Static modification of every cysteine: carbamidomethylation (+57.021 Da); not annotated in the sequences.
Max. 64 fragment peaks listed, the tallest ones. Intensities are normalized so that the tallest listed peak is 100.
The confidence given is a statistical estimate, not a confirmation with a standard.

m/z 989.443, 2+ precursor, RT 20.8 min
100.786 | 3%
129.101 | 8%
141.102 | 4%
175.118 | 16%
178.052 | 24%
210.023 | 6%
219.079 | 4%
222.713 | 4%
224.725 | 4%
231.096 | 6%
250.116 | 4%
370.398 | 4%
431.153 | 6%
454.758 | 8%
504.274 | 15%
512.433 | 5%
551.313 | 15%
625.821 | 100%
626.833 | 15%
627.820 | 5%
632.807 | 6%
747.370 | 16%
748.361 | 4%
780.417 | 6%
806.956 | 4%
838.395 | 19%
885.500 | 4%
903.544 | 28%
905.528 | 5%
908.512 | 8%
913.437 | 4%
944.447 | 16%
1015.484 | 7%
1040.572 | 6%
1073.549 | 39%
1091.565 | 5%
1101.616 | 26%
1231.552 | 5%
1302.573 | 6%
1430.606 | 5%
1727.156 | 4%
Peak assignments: 175.118 [y1] | 219.079 [b2] | 431.153 [b4-H2O] | 944.447 [y9] | 1015.484 [y10] | 1231.552 [y12]
Best candidate: SMTEVQAESAGNAAQQAER, highly likely
Calculated mass: 1976.8858 Da
Bond coverage: 5 of 18
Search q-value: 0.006
Protein's organism: Streptomyces coelicolor
Order not fixed by the main ion series: S1-M2, T3-A7, E8-S9, G11-E18

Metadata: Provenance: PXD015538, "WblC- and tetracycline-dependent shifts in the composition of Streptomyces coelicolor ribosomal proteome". Taxon: Streptomyces coelicolor A3(2). The sample: strain: A3(2); material: 70S ribosome fraction; genotype: wblC deletion mutant; treatment: tetracycline; dose: 0.25 µg/ml; time: 2 h. Proteolysis was carried out with trypsin. Instrument used: Q Exactive. Fragmentation used: HCD.